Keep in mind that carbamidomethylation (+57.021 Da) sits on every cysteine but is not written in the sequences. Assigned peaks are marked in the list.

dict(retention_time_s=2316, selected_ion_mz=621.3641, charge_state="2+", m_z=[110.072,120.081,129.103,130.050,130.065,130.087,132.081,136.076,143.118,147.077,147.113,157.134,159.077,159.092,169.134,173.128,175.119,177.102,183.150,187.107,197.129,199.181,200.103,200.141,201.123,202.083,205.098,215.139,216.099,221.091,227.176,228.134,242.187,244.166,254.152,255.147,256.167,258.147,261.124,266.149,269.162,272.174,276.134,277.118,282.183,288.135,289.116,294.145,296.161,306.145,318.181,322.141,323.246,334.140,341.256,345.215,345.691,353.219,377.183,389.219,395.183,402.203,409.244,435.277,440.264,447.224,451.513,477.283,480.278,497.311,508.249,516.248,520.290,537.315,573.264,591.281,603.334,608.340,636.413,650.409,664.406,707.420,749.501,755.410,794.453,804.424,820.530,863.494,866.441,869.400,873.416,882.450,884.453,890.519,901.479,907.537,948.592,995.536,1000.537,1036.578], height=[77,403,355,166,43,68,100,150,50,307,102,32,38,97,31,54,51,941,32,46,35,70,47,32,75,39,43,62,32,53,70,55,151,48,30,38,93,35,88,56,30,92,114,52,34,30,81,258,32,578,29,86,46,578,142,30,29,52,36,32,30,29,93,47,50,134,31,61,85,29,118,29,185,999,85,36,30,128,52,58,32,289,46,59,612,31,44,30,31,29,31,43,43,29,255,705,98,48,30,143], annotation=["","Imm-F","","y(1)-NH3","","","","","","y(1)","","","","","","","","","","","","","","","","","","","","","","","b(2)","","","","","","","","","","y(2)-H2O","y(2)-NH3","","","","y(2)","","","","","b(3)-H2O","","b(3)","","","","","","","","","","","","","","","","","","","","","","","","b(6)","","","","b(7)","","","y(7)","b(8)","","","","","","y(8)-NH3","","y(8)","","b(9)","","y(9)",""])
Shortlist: {"LKVPPTIAQFQ": "99%"}
Formula: C59H96N14O15 | Theoretical neutral mass: 1240.7180 Da | Error: -3.5 ppm | Explained intensity: 19% | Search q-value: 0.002

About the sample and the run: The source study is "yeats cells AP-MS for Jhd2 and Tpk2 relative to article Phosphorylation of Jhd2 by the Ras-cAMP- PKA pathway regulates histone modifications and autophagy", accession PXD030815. The sample comes from Saccharomyces cerevisiae. Experimental condition: material: affinity-purified protein complexes from cell lysate; medium: YPD rich medium; time: grown to OD600 1.0; extract: anti-FLAG or IgG bead affinity purification, on-bead trypsin digest. Proteolysis: trypsin. Setup: Q Exactive HF, HCD.